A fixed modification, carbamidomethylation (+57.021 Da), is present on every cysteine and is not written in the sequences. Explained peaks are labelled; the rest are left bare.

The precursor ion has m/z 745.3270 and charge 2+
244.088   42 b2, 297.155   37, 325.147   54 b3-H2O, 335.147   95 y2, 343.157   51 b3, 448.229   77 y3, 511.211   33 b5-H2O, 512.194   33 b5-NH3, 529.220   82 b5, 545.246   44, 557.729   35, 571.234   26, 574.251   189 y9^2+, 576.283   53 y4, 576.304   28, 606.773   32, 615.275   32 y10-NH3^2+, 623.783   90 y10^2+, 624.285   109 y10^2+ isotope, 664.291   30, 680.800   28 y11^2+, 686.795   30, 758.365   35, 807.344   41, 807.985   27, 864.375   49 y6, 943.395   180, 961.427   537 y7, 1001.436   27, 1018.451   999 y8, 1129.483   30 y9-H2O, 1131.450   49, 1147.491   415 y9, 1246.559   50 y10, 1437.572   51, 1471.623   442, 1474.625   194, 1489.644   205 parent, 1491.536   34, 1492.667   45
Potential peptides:
#1 ENVEGPQCQLCR (99%)
Modified residues: only the fixed ones | Calculated monoisotopic mass: 1488.6449 Da | Precursor neutral mass: 1488.639 Da | Order not shown by the fragments: Q7-C8, C11-R12

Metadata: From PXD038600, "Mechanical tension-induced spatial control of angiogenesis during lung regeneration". The sample was taken from Mus musculus. Sample details: strain: C57BL/6; material: lung; extract: extracellular matrix. Proteolytic enzyme: trypsin. Source instrument: Q Exactive HF.